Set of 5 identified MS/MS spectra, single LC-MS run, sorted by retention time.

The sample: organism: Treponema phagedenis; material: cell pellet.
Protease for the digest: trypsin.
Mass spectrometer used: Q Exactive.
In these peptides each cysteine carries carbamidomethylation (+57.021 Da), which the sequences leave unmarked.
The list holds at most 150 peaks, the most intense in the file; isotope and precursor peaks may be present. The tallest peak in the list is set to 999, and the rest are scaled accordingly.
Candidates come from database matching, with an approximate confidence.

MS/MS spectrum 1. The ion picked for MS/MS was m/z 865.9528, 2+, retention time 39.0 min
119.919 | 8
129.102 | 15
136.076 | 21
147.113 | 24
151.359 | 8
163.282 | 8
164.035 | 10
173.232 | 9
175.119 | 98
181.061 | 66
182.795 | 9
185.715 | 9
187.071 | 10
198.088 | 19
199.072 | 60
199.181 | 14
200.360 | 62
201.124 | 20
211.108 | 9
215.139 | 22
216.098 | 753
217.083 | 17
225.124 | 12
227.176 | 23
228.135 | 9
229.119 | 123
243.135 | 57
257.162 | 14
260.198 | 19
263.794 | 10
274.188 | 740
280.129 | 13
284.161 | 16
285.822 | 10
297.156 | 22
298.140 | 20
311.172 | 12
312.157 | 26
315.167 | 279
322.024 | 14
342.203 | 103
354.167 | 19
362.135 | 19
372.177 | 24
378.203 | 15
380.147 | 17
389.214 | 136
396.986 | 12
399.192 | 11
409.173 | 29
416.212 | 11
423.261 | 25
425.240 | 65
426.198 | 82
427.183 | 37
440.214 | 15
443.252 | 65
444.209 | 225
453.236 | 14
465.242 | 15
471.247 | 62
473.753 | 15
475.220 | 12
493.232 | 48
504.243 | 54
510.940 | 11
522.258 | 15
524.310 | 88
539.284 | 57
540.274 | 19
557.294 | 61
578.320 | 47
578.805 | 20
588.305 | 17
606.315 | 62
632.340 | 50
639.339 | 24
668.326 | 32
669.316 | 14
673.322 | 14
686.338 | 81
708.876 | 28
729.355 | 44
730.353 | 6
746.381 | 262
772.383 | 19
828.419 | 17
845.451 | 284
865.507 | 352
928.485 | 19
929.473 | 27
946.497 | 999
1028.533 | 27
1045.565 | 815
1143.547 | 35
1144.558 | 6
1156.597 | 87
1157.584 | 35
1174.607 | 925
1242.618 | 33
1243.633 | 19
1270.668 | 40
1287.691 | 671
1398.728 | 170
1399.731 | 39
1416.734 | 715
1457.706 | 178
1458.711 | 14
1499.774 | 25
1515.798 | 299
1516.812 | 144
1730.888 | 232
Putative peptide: SQVELEVTVNKDDVR, 99%
Matched peaks: 946.497 (y8), 1174.607 (y10), 1045.565 (y9), 216.098 (b2), 274.188 (y2), 1416.734 (y12), 1287.691 (y11), 1515.798 (y13), 845.451 (y7), 315.167 (b3), 746.381 (y6), 1730.888 (precursor), 444.209 (b4), 1457.706 (b13), 1398.728 (y12-H2O), 1516.812 (y13 M+1), 389.214 (y3), 229.119 (int VE), 342.203 (int VEL), 175.119 (y1), 1156.597 (y10-H2O), 426.198 (b4-H2O), 686.338 (b6), 443.252 (int LEVT), 471.247 (int VELE), 557.294 (b5), 199.072 (b2-NH3), 243.135 (int EL), 539.284 (b5-H2O), 504.243 (y4), 632.340 (y5), 729.355 (b13²⁺), 1270.668 (y11-NH3), 1399.731 (y12-H2O M+1), 427.183 (b4-NH3), 1157.584 (y10-NH3), 668.326 (b6-H2O), 708.876 (y12²⁺), 929.473 (y8-NH3), 1028.533 (y9-NH3), 372.177 (int ELE), 297.156 (b3-H2O), 215.139 (int EL-CO), 578.805 (y10-H2O²⁺), 201.124 (int VT), 298.140 (b3-NH3), 198.088 (b2-H2O), 928.485 (y8-H2O), 354.167 (int ELE-H2O), 828.419 (y7-NH3), 473.753 (y8²⁺), 465.242 (y8-NH3²⁺), 1458.711 (b13 M+1), 257.162 (y2-NH3), 669.316 (b6-NH3), 225.124 (int EL-H2O), 416.212 (a4), 228.135 (int QV), 211.108 (int VE-H2O)

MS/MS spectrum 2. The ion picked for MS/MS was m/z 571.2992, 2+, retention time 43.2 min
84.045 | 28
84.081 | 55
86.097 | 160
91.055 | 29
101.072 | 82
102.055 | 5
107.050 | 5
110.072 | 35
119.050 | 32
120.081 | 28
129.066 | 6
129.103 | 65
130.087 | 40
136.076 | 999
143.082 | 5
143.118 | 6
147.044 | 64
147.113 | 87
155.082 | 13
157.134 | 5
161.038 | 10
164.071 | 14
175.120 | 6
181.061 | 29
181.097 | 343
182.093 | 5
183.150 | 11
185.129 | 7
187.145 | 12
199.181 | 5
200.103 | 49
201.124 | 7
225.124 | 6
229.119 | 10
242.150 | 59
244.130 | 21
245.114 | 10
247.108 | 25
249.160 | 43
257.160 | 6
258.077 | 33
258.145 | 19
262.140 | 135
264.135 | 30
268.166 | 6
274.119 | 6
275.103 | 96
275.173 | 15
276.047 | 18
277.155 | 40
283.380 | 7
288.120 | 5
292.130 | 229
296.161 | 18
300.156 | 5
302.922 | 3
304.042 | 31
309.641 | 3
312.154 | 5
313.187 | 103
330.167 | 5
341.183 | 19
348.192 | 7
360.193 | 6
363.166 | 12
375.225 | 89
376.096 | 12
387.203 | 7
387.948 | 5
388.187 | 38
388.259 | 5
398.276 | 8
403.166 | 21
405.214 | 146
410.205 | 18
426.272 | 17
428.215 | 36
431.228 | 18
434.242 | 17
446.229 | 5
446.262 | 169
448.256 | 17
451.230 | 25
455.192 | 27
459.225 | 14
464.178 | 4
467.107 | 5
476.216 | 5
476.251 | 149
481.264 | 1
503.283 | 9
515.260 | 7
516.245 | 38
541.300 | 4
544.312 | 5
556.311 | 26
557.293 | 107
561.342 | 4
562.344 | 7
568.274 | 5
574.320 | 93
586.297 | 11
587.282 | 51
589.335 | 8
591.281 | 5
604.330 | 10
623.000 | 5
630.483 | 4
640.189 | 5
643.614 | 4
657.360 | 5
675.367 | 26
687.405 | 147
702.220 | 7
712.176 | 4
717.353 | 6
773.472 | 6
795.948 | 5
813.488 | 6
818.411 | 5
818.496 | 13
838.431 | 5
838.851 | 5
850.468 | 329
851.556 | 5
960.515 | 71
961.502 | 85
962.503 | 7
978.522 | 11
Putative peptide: YQYLQAIDK, 99%
Matched peaks: 136.076 (Y immonium), 850.468 (y7), 292.130 (b2), 446.262 (y4), 86.097 (L/I immonium), 476.251 (int YLQA), 687.405 (y6), 405.214 (int QYL), 262.140 (y2), 557.293 (y5-NH3), 313.187 (int LQA), 275.103 (b2-NH3), 574.320 (y5), 375.225 (y3), 147.113 (y1), 961.502 (y8-NH3), 101.072 (Q immonium), 960.515 (y8-H2O), 129.103 (y1-H2O), 242.150 (int LQ), 84.081 (K-NH3 immonium), 200.103 (int QA), 249.160 (int YL-CO), 277.155 (int YL), 130.087 (y1-NH3), 428.215 (int QAID), 264.135 (a2), 84.045 (Q-NH3 immonium), 455.192 (b3), 556.311 (y5-H2O), 244.130 (y2-H2O), 426.272 (int LQAI), 978.522 (y8), 245.114 (y2-NH3), 229.119 (int ID), 201.124 (int ID-CO), 185.129 (int AI), 962.503 (y8-NH3 M+1), 274.119 (b2-H2O), 300.156 (int AID), 568.274 (b4), 157.134 (int AI-CO)

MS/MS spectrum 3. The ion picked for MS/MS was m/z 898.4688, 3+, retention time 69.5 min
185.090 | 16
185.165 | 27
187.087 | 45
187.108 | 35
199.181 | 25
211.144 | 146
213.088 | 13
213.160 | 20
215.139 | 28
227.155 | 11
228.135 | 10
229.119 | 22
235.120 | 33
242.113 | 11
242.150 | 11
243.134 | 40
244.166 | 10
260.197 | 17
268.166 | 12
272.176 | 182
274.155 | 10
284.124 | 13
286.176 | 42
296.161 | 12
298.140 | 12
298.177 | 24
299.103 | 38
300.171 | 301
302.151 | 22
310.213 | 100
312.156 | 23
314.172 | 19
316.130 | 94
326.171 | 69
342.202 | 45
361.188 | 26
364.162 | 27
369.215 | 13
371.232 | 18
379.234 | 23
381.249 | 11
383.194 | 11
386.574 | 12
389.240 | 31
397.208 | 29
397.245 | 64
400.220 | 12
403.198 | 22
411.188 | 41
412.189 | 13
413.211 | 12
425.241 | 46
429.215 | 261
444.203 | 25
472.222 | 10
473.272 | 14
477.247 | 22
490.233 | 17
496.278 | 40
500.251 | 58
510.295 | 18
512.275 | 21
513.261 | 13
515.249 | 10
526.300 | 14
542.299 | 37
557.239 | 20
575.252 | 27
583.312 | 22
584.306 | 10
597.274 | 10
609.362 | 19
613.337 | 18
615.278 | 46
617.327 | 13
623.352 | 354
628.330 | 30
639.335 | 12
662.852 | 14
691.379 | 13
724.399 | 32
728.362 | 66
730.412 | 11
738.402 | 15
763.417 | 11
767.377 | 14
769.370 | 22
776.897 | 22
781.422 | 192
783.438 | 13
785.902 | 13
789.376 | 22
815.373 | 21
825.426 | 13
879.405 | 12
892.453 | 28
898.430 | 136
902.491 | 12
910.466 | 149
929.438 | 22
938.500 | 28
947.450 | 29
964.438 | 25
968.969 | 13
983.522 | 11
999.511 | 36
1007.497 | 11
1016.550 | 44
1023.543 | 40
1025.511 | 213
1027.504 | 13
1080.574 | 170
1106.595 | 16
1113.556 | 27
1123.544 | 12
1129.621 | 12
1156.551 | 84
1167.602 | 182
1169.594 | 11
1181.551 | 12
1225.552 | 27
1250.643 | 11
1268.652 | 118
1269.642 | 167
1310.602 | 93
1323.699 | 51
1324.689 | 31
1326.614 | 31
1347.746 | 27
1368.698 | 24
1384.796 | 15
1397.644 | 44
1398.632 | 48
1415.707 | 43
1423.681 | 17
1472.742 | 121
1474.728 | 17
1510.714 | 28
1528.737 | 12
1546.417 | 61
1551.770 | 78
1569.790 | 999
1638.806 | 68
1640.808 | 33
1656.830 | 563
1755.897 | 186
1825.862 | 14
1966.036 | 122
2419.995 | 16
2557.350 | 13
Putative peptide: IWELADPIVSPGFTSGLEGTPHELK, 99%
Matched peaks: 1569.790 (y15), 1656.830 (y16), 623.352 (y5), 300.171 (b2), 429.215 (b3), 781.422 (y7), 1755.897 (y17), 272.176 (a2), 1167.602 (y11), 1080.574 (y10), 910.466 (y8), 211.144 (int PI), 1966.036 (y19), 1472.742 (y14), 1268.652 (y12), 310.213 (int PIV), 316.130 (int WE), 1551.770 (y15-H2O), 326.171 (int DPI), 1638.806 (y16-H2O), 728.362 (b6), 397.245 (int PIVS), 500.251 (int WELA), 425.241 (int DPIV), 1415.707 (y13), 243.134 (int EL), 1023.543 (y9), 542.299 (b4), 187.108 (int VS), 235.120 (int PH), 724.399 (y6), 389.240 (y3), 397.208 (int LADP), 938.500 (b8), 892.453 (precursor-H2O³⁺), 215.139 (int EL-CO), 364.162 (int PHE), 185.165 (int IV-CO), 477.247 (int PHEL), 403.198 (int PGFT), 302.151 (int PGF), 512.275 (y9²⁺), 213.160 (int IV), 314.172 (int ELA), 613.337 (b5), 371.232 (y3-H2O), 490.233 (int PGFTS), 260.197 (y2), 185.090 (int SP), 1106.595 (b10-H2O), 526.300 (y4), 213.088 (int DP), 284.124 (int ADP), 296.161 (int ELA-H2O), 242.113 (int SPG), 983.522 (y19²⁺), 1250.643 (y12-H2O), 763.417 (y7-H2O), 584.306 (y11²⁺)
Another precursor seems to contribute: LDATNIIQPEACVLMPIELEHCK, 3+, precursor 898.78. Ions: 229.119 (b2), 444.203 (y3), 515.249 (b5), 628.330 (b6), 815.373 (y6), 1025.511 (y8), 1156.551 (y9), 1269.642 (y10), 1368.698 (y11), 1528.737 (y12), 1825.862 (y15)

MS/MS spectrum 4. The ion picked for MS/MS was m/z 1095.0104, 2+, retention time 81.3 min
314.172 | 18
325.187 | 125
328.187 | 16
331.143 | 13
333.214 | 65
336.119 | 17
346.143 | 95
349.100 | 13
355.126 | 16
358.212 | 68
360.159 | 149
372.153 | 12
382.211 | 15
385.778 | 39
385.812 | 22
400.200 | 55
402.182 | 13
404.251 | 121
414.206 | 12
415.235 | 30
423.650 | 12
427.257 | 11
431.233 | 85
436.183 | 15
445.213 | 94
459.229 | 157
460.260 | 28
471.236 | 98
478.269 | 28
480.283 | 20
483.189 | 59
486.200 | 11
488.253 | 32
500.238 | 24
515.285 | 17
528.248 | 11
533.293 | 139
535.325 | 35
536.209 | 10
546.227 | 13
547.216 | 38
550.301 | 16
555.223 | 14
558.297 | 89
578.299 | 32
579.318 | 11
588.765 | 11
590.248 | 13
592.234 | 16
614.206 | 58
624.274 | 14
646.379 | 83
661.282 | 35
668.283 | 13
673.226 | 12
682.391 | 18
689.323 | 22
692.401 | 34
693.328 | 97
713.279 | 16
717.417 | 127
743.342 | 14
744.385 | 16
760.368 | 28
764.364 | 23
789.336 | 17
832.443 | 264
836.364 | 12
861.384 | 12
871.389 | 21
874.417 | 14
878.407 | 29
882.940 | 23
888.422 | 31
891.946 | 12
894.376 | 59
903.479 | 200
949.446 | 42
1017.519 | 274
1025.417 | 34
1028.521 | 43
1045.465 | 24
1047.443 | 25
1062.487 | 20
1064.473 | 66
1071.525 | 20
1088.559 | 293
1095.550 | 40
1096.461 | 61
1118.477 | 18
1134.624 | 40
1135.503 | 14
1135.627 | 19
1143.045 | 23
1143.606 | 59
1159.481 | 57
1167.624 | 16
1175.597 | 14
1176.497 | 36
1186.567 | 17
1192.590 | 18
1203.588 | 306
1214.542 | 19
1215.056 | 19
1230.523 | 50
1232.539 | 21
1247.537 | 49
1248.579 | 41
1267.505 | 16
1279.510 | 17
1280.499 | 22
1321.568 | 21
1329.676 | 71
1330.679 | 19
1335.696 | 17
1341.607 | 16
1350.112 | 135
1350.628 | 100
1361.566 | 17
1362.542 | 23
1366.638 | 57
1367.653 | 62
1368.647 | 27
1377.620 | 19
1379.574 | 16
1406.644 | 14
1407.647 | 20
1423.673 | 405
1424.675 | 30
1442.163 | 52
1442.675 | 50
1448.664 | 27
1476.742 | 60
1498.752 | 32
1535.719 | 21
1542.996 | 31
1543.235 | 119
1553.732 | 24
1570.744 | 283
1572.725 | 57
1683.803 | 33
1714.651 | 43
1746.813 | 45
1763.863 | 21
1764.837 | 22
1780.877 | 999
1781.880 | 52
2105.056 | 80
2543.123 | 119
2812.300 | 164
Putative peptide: (-17.03)-QQDSGDVFWGQTITYGYLK, 90%
Matched peaks: 1329.676 (y11), 1476.742 (y12), 1143.606 (y10), 614.206 (b6), 480.283 (y4), 1330.679 (y11 M+1), 713.279 (b7), 744.385 (y6), 355.126 (b3)

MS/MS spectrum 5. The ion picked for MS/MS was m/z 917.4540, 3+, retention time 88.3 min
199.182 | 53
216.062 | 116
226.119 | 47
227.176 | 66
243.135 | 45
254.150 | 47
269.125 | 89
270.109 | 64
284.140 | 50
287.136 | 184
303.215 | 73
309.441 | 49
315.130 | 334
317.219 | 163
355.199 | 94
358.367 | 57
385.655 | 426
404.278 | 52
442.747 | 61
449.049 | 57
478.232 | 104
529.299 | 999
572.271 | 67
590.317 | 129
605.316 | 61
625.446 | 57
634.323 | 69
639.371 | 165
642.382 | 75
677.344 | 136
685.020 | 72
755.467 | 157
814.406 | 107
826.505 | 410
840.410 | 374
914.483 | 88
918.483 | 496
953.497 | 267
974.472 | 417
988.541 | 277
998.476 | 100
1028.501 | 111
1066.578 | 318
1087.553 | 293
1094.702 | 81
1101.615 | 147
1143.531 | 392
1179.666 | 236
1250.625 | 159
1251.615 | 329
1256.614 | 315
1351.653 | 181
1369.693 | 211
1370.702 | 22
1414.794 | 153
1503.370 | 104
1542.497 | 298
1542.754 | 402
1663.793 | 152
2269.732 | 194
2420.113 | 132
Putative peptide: KYADGVGPWIYMLIDDVHSSADAVK, 99%
Matched peaks: 974.472 (b9), 1143.531 (y11), 1256.614 (y12), 1087.553 (b10), 1369.693 (y13), 317.219 (y3), 1250.625 (b11), 1663.793 (y15), 677.344 (y7), 590.317 (y6), 1028.501 (y10), 814.406 (y8), 478.232 (b4), 634.323 (b6), 572.271 (y11²⁺), 254.150 (int VGP), 243.135 (y5-H2O²⁺), 1370.702 (y13 M+1)